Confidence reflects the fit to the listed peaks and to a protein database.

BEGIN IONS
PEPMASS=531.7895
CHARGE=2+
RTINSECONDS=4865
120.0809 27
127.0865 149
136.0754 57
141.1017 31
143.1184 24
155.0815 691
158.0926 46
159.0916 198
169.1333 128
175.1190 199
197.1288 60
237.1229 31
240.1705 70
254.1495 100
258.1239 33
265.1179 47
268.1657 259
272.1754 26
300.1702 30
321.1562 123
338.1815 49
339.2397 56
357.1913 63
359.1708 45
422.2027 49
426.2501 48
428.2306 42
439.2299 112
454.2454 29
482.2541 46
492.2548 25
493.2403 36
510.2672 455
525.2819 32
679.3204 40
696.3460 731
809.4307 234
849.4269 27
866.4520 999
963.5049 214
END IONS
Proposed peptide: VPGLWATYR (very strong)
PTMs: none
Monoisotopic mass: 1061.5658 Da
Mass error: -1.3 ppm
Cleavages seen: 8 of 8
Neutral mass: 1061.564 Da
Peptide ends: one end was not made by the enzyme
Order not shown by the fragments: none
Peak assignments:
866.4520 y7
696.3460 y5
155.0815 PG internal
510.2672 y4
268.1657 PGL internal
809.4307 y6
963.5049 y8
175.1190 y1
159.0916 W immonium
127.0865 PG-CO internal
169.1333 a2
321.1562 y2-NH3
439.2299 y3
254.1495 b3
357.1913 GLW internal
197.1288 b2
136.0754 Y immonium
422.2027 y3-NH3
338.1815 y2
265.1179 TY internal
158.0926 y1-NH3
482.2541 y8++
359.1708 WAT internal
428.2306 GLWA internal
679.3204 y5-NH3
493.2403 y4-NH3
258.1239 WA internal
525.2819 PGLWA internal
237.1229 TY-CO internal
300.1702 LW internal
454.2454 PGLW internal
849.4269 y7-NH3
272.1754 LW-CO internal
492.2548 y4-H2O

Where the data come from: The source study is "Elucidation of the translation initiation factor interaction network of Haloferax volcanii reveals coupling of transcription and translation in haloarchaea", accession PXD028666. Sample: Haloferax volcanii. Sample conditions: material: cytoplasmic extract, nickel affinity eluate; extract: His6-tag co-affinity isolation, tryptic digest. Proteolytic enzyme: trypsin. Instrument: LTQ Orbitrap Velos, HCD.